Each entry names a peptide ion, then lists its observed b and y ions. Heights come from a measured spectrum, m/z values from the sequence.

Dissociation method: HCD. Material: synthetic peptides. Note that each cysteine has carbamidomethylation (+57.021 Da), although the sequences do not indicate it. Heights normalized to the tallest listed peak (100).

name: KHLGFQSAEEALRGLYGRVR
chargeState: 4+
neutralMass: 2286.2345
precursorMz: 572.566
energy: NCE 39
  peak_mz INTENSITY       Ion
1011.5476         8    y18 2+
 955.0056        33    y17 2+
 926.4948         7    y16 2+
 852.9606        47    y15 2+
 820.4788         8        y7
 788.9313       100    y14 2+
 745.4153        41    y13 2+
 720.3871         6    y19 3+
 711.3937        10        b6
 709.8968        38    y12 2+
 674.7008        10    y18 3+
 645.3755        32    y11 2+
 637.0062        43    y17 3+
 617.9990        11    y16 3+
 580.8542        17    y10 2+
 568.9762         8    y15 3+
 526.2900         7    y14 3+
 497.2793        12    y13 3+
 488.7936         6     y8 2+
 487.3099         4        y4
 473.6003         7    y12 3+
 430.5861        10    y11 3+
 410.7430        10     y7 2+
 387.5719        16    y10 3+
 379.2452        15        b3
 325.6903         5     y5 2+
 274.1874         8        y2
 266.1612        22        b2
 175.1190        75        y1

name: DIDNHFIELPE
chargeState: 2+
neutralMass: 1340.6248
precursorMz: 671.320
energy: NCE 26
  peak_mz INTENSITY       Ion
1113.5211         1        y9
1097.5262        36        b9
 998.4942         1        y8
 984.4421        20        b8
 855.3995         6        b7
 742.3155         5        b6
 597.7931         1    b10 2+
 595.2471         3        b5
 549.2667         1     b9 2+
 492.7247         1     b8 2+
 487.2399         1        y4
 428.2034         1     b7 2+
 358.1973         5        y3
 344.1452         1        b3
 245.1132       100        y2
 229.1183         1        b2
 148.0604         1        y1

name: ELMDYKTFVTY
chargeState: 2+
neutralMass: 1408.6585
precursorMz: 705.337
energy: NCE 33
  peak_mz INTENSITY       Ion
1228.5918         1       b10
1167.5391         9        y9
1127.5442         6        b9
1036.4985        11        y8
1028.4757         9        b8
 921.4716         9        y7
 881.4073        11        b7
 780.3597         3        b6
 758.4083        11        y6
 652.2647         5        b5
 630.3134         1        y5
 529.2657         1        y4
 489.2014         8        b4
 382.1973         1        y3
 374.1744         2        b3
 283.1288       100        y2
 243.1339        44        b2
 182.0812        89        y1

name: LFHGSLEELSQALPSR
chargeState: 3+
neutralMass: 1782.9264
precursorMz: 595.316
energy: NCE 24
  peak_mz INTENSITY       Ion
1425.7373         1       b13
1312.6532         5       b12
1241.6161         2       b11
1113.5575         9       b10
1026.5255        28        b9
 913.4414        62        b8
 871.4996         3        y8
 784.3988        13        b7
 762.3943         1    y14 2+
 758.4155        48        y7
 713.3723         2    b13 2+
 693.8648         1    y13 2+
 671.3835        47        y6
 656.8303        39    b12 2+
 655.3562         7        b6
 621.3117        16    b11 2+
 557.2824        21    b10 2+
 543.3250       100        y5
 542.2722         2        b5
 513.7664        30     b9 2+
 500.7747         1     y9 2+
 472.2878        67        y4
 457.2243        24     b8 2+
 455.2401         1        b4
 436.2534         3     y8 2+
 398.2187         3        b3
 392.7030         3     b7 2+
 379.7114        15     y7 2+
 359.2037        97        y3
 336.1954        10     y6 2+
 328.1818         1     b6 2+
 272.1661         1     y5 2+
 262.1510         2        y2
 261.1598         1        b2
 236.6475         3     y4 2+
 180.1055         7     y3 2+
 175.1190         3        y1

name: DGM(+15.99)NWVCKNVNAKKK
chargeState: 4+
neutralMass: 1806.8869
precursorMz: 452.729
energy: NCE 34
  peak_mz INTENSITY       Ion
 929.5891         4        y8
 801.4941        16        y7
 744.9088         9    y12 2+
 687.8874        15    y11 2+
 687.4512        12        y6
 620.2133         6        b5
 594.8477        63    y10 2+
 588.3828        38        y5
 564.9606         3    y14 3+
 545.9534         3    y13 3+
 545.3135       100     y9 2+
 496.9417        17    y12 3+
 474.3398        20        y4
 465.2982        29     y8 2+
 458.9273        12    y11 3+
 434.1340         7        b4
 403.3027        12        y3
 401.2507        19     y7 2+
 396.9009        21    y10 3+
 363.8781        19     y9 3+
 344.2292         8     y6 2+
 320.0911        10        b3
 310.5345         3     y8 3+
 294.6950         5     y5 2+
 275.2078        30        y2
 237.6736         4     y4 2+
 173.0557        26        b2
 147.1128        75        y1

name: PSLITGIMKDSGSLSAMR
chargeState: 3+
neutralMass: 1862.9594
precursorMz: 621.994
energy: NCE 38
  peak_mz INTENSITY       Ion
1453.7137         4       y14
1352.6661        13       y13
1182.5605        42       y11
1051.5200        45       y10
 923.4251       100        y9
 883.9606         3    y17 2+
 808.3982        90        y8
 783.9025         4    y15 2+
 727.3605        11    y14 2+
 721.3661        25        y7
 676.8367         6    y13 2+
 664.3447         9        y6
 591.7839        10    y11 2+
 577.3126        10        y5
 569.3293         4        b6
 526.2637        14    y10 2+
 464.2286        19        y4
 411.2602         4        b4
 377.1966         3        y3
 306.1594         4        y2
 298.1761        50        b3
 185.0921        55        b2
 175.1190        55        y1

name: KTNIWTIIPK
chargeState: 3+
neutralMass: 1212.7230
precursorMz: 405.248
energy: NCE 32
  peak_mz INTENSITY       Ion
 857.4880         1        b7
 757.4607         1        y6
 744.4039         2        b6
 643.3562         3        b5
 571.3813        12        y5
 470.3337         4        y4
 457.2769        16        b4
 357.2496        15        y3
 344.1928         8        b3
 322.1818         2     b5 2+
 244.1656       100        y2
 230.1499         2        b2
 147.1128        19        y1

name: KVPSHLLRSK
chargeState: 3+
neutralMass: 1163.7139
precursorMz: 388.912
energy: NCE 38
  peak_mz INTENSITY       Ion
 937.5578         9        y8
 840.5050        47        y7
 753.4730        30        y6
 616.4141       100        y5
 503.3300        57        y4
 469.2825        15     y8 2+
 420.7561        17     y7 2+
 412.2554         6        b4
 390.2459        10        y3
 377.2401        47     y6 2+
 234.1448         7        y2
 228.1707         6        b2
 147.1128        18        y1

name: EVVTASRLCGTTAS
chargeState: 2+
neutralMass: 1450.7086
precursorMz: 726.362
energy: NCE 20
  peak_mz INTENSITY       Ion
1275.6361        23       b12
1223.6049        52       y12
1174.5885        69       b11
1124.5365       100       y11
1073.5408        18       b10
1023.4888        43       y10
1016.5193        89        b9
 952.4517        71        y9
 865.4196        19        y8
 856.4887        75        b8
 743.4046        32        b7
 709.3185        23        y7
 673.8403        62    b13 2+
 661.8403         2    y13 2+
 638.3217        49    b12 2+
 612.3061        49    y12 2+
 596.2344        59        y6
 587.7979        23    b11 2+
 587.3035         6        b6
 562.7719        14    y11 2+
 537.2740         5    b10 2+
 508.7633         3     b9 2+
 500.2715        20        b5
 436.2038        47        y5
 429.2344        21        b4
 379.1823        12        y4
 328.1867        45        b3
 278.1347        52        y3
 229.1183        87        b2
 177.0870        28        y2
 106.0499         2        y1

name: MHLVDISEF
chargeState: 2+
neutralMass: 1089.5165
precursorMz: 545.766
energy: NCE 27
  peak_mz INTENSITY       Ion
 925.4448        10        b8
 796.4022         7        b7
 709.3702        29        b6
 596.2861        18        b5
 481.2592         8        b4
 398.7047         1     b7 2+
 382.1907        10        b3
 295.1288         6        y2
 269.1067         6        b2
 166.0863       100        y1

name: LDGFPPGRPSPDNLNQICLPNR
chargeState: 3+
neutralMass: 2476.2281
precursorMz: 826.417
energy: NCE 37
  peak_mz INTENSITY       Ion
1637.8064        15       y14
1241.6420        26       y10
1125.0658        15    y20 2+
1024.5210        27       b10
1023.0209       100    y18 2+
1014.5150        68        y8
 974.4945        41    y17 2+
 925.9681         9    y16 2+
 900.4720        25        y7
 772.4134        38        y6
 659.3293        60        y5
 499.2987        21        y4
 386.2146        42        y3
 286.1397        87        b3
 229.1183        67        b2
 175.1190        29        y1

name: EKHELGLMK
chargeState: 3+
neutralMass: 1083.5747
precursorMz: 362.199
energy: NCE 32
  peak_mz INTENSITY       Ion
 827.4444         2        y7
 807.4359         2        b7
 694.3519         6        b6
 690.3855         4        y6
 637.3304         1        b5
 561.3429        10        y5
 524.2463         7        b4
 469.7419         1     b8 2+
 448.2588        55        y4
 414.2258         7     y7 2+
 404.2216         1     b7 2+
 395.2037        12        b3
 391.2374        12        y3
 347.6796         1     b6 2+
 278.1533        98        y2
 262.6268         1     b4 2+
 258.1448         4        b2
 198.1055         3     b3 2+
 196.1223         2     y3 2+
 147.1128       100        y1